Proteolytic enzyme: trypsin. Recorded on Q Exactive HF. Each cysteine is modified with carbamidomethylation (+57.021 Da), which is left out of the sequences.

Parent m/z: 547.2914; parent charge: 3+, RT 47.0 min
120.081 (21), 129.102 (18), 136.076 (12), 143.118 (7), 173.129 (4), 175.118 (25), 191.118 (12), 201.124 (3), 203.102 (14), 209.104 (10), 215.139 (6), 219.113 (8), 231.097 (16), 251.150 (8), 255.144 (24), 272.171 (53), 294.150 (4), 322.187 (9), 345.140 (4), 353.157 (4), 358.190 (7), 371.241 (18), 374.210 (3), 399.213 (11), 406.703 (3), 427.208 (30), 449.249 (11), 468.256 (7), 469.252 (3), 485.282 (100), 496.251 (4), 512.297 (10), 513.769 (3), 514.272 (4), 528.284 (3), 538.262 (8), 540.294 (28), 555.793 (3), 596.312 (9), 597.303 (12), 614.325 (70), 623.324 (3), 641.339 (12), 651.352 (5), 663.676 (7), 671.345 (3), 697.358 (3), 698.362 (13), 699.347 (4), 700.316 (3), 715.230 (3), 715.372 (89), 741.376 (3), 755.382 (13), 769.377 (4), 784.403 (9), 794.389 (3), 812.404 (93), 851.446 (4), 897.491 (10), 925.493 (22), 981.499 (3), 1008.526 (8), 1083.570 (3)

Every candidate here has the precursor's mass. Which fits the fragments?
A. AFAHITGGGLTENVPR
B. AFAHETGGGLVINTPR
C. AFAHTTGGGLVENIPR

Choice A (AFAHITGGGLTENVPR). b and y ion matches: 17 for A, 4 for B and 4 for C.

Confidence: almost certain, 99%
Assignments: 175.118 y1 +R, 272.171 y2 +P, 371.241 y3 +V, 485.282 y4 +N, 614.325 y5 +E, 715.372 y6 +T, 358.190 y6 2+, 219.113 b2 +AF, 427.208 b4 +AH, 540.294 b5 +I, 641.339 b6 +T, 698.362 b7 +G, 755.382 b8 +G, 812.404 b9 +G, 406.703 b9 2+, 925.493 b10 +L, 513.769 b11 2+ +T, 255.144 y2-NH3, 468.256 y4-NH3, 596.312 y5-H2O, 597.303 y5-NH3, 697.358 y6-H2O, 623.324 b6-H2O, 794.389 b9-H2O, 1008.526 b11-H2O, 191.118 a2, 399.213 a4, 512.297 a5, 897.491 a10, 203.102 internal TE-CO, 209.104 internal AH, 215.139 internal IT, 231.097 internal TE, 251.150 internal HI, 322.187 internal AHI, 345.140 internal TEN, 469.252 internal FAHI, 120.081 imm(F), 514.272 b11 2+ 13C